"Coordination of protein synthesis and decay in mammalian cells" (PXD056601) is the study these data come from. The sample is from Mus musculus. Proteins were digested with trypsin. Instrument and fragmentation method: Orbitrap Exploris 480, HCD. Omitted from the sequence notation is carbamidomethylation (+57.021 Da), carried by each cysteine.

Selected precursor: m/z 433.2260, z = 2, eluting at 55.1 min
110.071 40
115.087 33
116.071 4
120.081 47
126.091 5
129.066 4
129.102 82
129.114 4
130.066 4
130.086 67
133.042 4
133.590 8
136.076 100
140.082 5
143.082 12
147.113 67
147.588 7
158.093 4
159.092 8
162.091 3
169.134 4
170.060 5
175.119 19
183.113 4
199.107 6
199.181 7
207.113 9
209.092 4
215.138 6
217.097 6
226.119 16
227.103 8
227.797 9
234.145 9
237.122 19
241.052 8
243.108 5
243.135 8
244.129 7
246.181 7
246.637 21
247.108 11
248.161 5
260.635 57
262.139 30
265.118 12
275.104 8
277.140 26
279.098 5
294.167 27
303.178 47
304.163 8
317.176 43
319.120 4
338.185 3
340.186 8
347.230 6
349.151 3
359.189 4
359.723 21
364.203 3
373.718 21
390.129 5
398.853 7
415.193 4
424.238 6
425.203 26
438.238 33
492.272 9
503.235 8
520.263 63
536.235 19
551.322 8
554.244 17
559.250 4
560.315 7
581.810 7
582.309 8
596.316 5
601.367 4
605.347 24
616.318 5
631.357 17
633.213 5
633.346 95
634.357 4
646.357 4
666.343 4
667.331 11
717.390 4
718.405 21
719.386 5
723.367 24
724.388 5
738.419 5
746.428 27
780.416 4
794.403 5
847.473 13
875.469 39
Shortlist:
1) AAGDGFTVK | 0.99
Calculated mass: 864.4341 Da; Precursor error: +3.8 ppm; Intensity explained: 23%; Cleavages seen: 7 of 8; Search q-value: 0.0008; Protein match: ATPase family AAA domain-containing protein 2 (Atad2, G3X963); Position in protein: 54-62; Protein's organism: Mus musculus
Peak labels: [(129.10, "y1-H2O"), (147.11, "y1"), (130.09, "y1-NH3"), (120.08, "imm(F)"), (115.09, "a2"), (723.37, "y7"), (143.08, "b2"), (551.32, "y5"), (246.18, "y2"), (347.23, "y3"), (794.40, "y8"), (666.34, "y6")]
Probable co-eluting peptide: HRPELIEYDK [z=3] - y2 262.14, b2 294.17, y3 425.20, b4 520.26, y4 554.24, b5 633.35, y5 667.33, b6 746.43, y6 780.42, b7 875.47